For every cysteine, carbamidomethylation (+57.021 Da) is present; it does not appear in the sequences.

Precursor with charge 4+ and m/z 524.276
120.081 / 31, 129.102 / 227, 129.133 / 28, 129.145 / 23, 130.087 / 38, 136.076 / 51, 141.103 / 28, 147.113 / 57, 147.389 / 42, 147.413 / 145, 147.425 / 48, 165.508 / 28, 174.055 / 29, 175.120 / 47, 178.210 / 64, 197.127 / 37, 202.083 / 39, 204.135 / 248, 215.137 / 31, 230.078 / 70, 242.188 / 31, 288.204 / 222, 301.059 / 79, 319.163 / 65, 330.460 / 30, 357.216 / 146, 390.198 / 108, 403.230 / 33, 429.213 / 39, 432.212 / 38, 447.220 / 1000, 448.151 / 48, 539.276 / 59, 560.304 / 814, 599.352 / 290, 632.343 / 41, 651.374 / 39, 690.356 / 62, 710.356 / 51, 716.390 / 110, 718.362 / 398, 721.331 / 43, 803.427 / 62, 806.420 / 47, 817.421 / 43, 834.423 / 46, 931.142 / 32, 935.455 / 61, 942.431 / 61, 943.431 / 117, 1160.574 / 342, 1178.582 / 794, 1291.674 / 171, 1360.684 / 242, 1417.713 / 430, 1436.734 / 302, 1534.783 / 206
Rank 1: KIDPSQGHVDTISGVLGADGK (high)
Calculated mass: 2093.0753 Da; Cleavages seen: 13 of 20; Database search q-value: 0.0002; Source protein: Protein 4.1 homolog isoform X1 (LOC113494423, A0A7E5VJS5); Residues: 1799-1819; Measured neutral mass: 2093.075 Da
Annotation:
y1-H2O	129.102
y1-NH3	130.087
y1	147.113
y2	204.135
b2	242.188
y3	319.163
b3	357.216
y4	390.198
y5-H2O	429.213
y5	447.220
b10++	539.276
y6	560.304
y8	716.390
b14++	718.362
y9	803.427
b11-H2O	1160.574
b11	1178.582
b12	1291.674
b13-H2O	1360.684
b14-H2O	1417.713
b15	1534.783

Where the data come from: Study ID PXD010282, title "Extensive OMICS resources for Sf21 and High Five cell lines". The study covers Spodoptera frugiperda and Trichoplusia ni. Experimental condition: strain: High Five; material: cells; extract: tryptic peptides, high pH reversed-phase prefractionated; method: MaxQuant Andromeda peak list, HCD FTMS. The proteins had been digested by trypsin. Fragment m/z values are singly charged equivalents where a charge could be assigned, and as recorded otherwise.